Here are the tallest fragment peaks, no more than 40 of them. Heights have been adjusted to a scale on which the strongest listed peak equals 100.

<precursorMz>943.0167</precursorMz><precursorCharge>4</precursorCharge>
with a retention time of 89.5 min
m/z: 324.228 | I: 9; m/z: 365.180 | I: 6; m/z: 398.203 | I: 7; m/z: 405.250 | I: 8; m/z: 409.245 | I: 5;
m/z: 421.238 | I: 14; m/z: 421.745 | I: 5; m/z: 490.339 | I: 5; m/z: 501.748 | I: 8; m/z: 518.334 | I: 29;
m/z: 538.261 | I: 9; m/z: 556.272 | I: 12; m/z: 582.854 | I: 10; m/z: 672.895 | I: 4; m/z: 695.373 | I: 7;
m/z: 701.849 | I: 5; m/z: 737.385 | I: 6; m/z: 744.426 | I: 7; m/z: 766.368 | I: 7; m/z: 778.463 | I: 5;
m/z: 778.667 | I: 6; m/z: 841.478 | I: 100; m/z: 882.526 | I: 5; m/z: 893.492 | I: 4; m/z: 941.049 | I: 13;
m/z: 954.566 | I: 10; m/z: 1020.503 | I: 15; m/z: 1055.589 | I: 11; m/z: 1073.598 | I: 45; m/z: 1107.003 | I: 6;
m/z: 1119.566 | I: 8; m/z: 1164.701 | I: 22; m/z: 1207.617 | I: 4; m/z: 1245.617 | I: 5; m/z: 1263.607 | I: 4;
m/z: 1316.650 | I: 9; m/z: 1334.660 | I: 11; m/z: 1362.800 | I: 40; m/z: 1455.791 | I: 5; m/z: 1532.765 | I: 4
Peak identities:
internal PLL 324.228
internal PATQ 398.203
internal PPPL 405.250
internal PTPL 409.245
internal PPPLL 518.334
b6-H2O 538.261
b6 556.272
y12²⁺ 582.854
y14-H2O²⁺ 672.895
y8 744.426
y9 841.478
y10 954.566
b11-H2O 1055.589
b11 1073.598
y12 1164.701
y14 1362.800
b15 1455.791
Best hit: ASPATQPPPLLPPSTPGPDATVVGSAPTPLLPPSATAAVK
Assignment confidence: low, 60%
Not ruled out: nothing close

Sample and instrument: The biological material was derived from Mus musculus. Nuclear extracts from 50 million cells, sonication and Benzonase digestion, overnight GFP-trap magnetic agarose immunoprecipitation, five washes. Sample details: material: nuclear extract; extract: GFP-trap immunoprecipitate. The digestion used trypsin. The peptide ions were fragmented by HCD; the mass spectrometer was Q Exactive HF-X.